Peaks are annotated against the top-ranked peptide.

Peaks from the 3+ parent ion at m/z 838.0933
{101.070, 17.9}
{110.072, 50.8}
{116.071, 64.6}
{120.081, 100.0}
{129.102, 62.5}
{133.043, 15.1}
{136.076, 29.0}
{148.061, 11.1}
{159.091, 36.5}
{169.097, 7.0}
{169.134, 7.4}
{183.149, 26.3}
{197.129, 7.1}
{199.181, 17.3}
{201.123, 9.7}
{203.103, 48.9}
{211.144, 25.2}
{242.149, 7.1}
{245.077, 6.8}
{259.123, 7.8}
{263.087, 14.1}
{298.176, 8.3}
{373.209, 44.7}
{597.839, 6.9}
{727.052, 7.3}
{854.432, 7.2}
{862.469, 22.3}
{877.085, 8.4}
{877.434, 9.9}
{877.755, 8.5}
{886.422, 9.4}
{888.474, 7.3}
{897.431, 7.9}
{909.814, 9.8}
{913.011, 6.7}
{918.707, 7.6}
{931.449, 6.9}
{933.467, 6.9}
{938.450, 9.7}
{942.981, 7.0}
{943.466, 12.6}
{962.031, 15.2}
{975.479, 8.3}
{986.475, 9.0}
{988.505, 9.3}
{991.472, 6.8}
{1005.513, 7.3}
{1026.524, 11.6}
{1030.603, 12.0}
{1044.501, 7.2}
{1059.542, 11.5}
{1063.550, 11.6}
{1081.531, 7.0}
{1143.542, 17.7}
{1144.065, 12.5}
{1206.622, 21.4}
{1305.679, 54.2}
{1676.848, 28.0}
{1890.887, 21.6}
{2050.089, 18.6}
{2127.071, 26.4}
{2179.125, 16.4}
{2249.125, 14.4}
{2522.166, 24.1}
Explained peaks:
  120.08 F immonium
  129.10 y1-H2O
  136.08 Y immonium
  862.47 y8
  101.07 Q immonium
  1143.54 y22++
  199.18 a2
  133.04 C(cam) immonium
  2249.13 b22-H2O
  1063.55 y21++
  1026.52 y20-NH3++
  886.42 b10
  298.18 internal PTV
  1081.53 b12-H2O
  933.47 y17-H2O++
Peptide matches:
1) LLC(+57.02)GGGAAADRGYFIQPTVFGDVK: 60%

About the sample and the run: The sample analysed here came from Mus musculus. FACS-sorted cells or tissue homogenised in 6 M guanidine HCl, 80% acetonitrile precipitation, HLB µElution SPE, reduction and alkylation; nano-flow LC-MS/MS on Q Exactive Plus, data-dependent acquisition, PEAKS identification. Enzymatic digestion was performed using trypsin.